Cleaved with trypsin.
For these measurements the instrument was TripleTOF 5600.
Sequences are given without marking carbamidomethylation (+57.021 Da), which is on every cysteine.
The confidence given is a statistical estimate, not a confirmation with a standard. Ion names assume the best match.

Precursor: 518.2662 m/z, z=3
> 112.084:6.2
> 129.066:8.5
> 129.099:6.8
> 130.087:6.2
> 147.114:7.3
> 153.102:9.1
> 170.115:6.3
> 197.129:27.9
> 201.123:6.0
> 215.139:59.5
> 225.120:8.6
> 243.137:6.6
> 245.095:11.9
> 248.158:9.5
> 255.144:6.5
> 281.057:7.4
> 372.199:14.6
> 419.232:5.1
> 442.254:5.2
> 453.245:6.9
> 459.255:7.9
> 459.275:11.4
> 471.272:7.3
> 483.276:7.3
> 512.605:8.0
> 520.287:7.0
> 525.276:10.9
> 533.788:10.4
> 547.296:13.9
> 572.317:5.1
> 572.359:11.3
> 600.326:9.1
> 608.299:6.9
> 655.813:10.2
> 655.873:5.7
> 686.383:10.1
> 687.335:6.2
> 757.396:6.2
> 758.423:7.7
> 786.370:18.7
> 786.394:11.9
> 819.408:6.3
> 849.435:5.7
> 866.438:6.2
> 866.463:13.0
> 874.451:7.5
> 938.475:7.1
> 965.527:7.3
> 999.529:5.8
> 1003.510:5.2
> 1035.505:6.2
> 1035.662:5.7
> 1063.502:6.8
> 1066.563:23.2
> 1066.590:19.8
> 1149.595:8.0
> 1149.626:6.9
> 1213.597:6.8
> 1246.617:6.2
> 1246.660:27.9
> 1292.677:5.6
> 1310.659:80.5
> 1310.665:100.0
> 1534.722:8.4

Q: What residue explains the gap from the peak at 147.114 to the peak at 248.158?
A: A gap of 101.044 fits threonine (T), residue mass 101.048.

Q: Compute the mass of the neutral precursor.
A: 1551.777 Da, calculated as (m/z − 1.00728) × 3.

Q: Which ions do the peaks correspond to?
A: 147.114: y1 +K | 248.158: y2 +T | 547.296: y5 +PAM | 866.463: y7 +YR | 965.527: y8 +V | 1066.563: y9 +T | 533.788: y9++ | 1213.597: y10 +M(ox) | 1310.659: y11 +P | 243.137: b2 +EI | 687.335: b6 | 130.087: y1-NH3 | 849.435: y7-NH3 | 525.276: y9-NH3++ | 1246.660: y11-CH4SO | 225.120: b2-H2O | 215.139: a2 | 520.287: internal TVYR

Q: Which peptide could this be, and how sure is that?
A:
#1 EIPM(ox)TVYRPAMTK (prob. 99%)